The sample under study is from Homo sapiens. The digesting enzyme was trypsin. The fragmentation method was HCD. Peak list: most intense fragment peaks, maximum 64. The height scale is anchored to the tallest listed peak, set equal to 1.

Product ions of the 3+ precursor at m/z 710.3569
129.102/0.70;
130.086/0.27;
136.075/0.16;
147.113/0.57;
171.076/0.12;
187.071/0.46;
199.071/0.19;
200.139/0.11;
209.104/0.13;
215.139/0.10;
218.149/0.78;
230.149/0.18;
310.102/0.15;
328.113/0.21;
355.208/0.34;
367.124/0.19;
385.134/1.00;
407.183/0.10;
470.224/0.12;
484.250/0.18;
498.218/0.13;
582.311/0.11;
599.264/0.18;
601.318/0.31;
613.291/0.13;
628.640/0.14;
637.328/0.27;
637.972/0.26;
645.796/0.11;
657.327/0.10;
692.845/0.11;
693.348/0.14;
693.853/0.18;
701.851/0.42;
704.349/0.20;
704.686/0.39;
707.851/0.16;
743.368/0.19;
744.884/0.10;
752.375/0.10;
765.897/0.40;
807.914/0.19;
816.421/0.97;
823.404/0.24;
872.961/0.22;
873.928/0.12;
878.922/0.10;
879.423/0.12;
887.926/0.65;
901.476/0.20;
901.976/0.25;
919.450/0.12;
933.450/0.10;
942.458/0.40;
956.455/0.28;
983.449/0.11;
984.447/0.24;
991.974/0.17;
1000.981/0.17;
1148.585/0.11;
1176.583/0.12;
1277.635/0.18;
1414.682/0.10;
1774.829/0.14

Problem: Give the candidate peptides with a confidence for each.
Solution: (-17.03)-QSEGLTKEYDRLLEEHAK, 0.99

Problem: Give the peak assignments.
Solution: y1-H2O 129.102, y1-NH3 130.086, immonium Y 136.075, y1 147.113, a2 171.076, internal-EG 187.071, b2 199.071, y2-H2O 200.139, internal-HA 209.104, internal-LT 215.139, y2 218.149, internal-TK 230.149, b3-H2O 310.102, b3 328.113, y3 355.208, b4-H2O 367.124, b4 385.134, a5 470.224, y4 484.250, b5 498.218, b6 599.264, y15^3 601.318, y5 613.291, y10^2 637.328, b11^2 645.796, y11-H2O^2 692.845, y11-H2O^2 13C 693.348, y11-H2O^2 13C2 693.853, y11^2 701.851, precursor-H2O^3 704.349, precursor-H2O^3 13C 704.686, y12^2 765.897, y13-NH3^2 807.914, y13^2 816.421, b14^2 823.404, y14^2 872.961, b15-H2O^2 878.922, b15-H2O^2 13C 879.423, b15^2 887.926, y15^2 901.476, y15^2 13C 901.976, b16^2 956.455, b17^2 991.974